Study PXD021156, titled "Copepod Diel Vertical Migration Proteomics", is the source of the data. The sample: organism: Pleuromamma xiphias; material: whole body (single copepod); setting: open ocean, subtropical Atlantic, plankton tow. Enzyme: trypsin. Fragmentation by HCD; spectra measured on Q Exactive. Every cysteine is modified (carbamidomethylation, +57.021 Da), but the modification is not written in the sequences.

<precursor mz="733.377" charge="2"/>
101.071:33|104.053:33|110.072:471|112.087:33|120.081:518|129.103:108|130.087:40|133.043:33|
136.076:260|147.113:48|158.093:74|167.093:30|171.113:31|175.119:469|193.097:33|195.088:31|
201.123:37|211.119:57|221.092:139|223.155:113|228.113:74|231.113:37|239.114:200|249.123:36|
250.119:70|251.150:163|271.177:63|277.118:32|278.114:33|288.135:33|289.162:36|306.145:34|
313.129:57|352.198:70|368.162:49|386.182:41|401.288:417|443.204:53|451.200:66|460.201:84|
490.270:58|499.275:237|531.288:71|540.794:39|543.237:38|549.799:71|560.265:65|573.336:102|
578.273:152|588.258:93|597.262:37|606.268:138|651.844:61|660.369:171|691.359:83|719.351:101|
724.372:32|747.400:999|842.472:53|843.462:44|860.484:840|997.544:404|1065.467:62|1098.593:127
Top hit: YGFTHLSSGDLLR, secure
Modifications: none
Chemical formula: C66H100N18O20
Calculated mass: 1464.7361 Da
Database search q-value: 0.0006
Measured neutral mass: 1464.739 Da
Stretches of unproven order: G9-D10
Fragment matches:
101.071:33 = ?|104.053:33 = ?|110.072:471 = Imm-H|112.087:33 = Imm-R-NH3|120.081:518 = Imm-F|129.103:108 = ?|130.087:40 = ?|133.043:33 = ?|
136.076:260 = Imm-Y|147.113:48 = ?|158.093:74 = y1-NH3|167.093:30 = ?|171.113:31 = ?|175.119:469 = y1|193.097:33 = a2|195.088:31 = ?|
201.123:37 = LS internal|211.119:57 = TH-CO internal|221.092:139 = b2|223.155:113 = HL-CO internal|228.113:74 = ?|231.113:37 = FT-H2O internal|239.114:200 = TH internal|249.123:36 = FT internal|
250.119:70 = ?|251.150:163 = HL internal|271.177:63 = y2-NH3|277.118:32 = ?|278.114:33 = ?|288.135:33 = GFT-H2O internal|289.162:36 = ?|306.145:34 = GFT internal|
313.129:57 = ?|352.198:70 = THL internal|368.162:49 = b3|386.182:41 = FTH internal|401.288:417 = y3|443.204:53 = GFTH internal|451.200:66 = b4-H2O|460.201:84 = ?|
490.270:58 = y9-H2O^2+|499.275:237 = y9^2+|531.288:71 = ?|540.794:39 = y10-H2O^2+|543.237:38 = ?|549.799:71 = y10^2+|560.265:65 = ?|573.336:102 = y5|
578.273:152 = a5|588.258:93 = b5-H2O|597.262:37 = ?|606.268:138 = b5|651.844:61 = y12^2+|660.369:171 = y6|691.359:83 = a6|719.351:101 = b6|
724.372:32 = precursor-H2O^2+|747.400:999 = y7|842.472:53 = y8-H2O|843.462:44 = y8-NH3|860.484:840 = y8|997.544:404 = y9|1065.467:62 = b10|1098.593:127 = y10